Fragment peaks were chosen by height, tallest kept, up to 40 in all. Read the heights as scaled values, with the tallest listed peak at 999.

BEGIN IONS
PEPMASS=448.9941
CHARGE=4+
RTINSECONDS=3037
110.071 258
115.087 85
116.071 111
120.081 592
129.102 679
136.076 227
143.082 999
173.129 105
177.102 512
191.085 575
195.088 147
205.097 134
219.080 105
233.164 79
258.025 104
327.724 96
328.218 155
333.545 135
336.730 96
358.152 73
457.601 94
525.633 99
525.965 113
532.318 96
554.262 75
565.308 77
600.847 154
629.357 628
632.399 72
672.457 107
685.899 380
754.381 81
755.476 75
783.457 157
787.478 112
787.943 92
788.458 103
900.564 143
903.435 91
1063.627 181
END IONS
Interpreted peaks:
y5: 672.46
y5^2: 336.73
y6 +D: 787.48
y7 +L: 900.56
y8 +Y: 1063.63
y8^2: 532.32
y9^2 +H: 600.85
y10^2 +G: 629.36
y11^2 +I: 685.90
y11^3: 457.60
y13^2 +GF: 787.94
y13^3: 525.63
b2 +SM: 219.08
y1-H2O: 129.10
y5-NH3^2: 328.22
a2: 191.09
internal GF-CO: 177.10
internal GH: 195.09
internal GF: 205.10
internal GHY: 358.15
imm(H): 110.07
imm(F): 120.08
imm(Y): 136.08
y13^3 M+1: 525.97
Leading candidate: SMGFIGHYLDQKRLK (prob. 99%)
PTMs: none
Matched intensity: 70%
Cleavages seen: 8 of 14
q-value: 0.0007
Species: Homo sapiens
Neutral mass: 1791.947 Da

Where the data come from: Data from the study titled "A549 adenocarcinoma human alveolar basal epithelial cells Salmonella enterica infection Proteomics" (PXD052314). The study's record names Escherichia coli and Homo sapiens. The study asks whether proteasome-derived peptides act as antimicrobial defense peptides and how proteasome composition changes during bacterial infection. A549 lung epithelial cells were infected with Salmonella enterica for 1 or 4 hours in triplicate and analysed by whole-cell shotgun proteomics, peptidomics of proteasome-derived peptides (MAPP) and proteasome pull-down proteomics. Digestion protocol: none (no protease). The peptide ions were fragmented by HCD; the mass spectrometer was Orbitrap Exploris 480.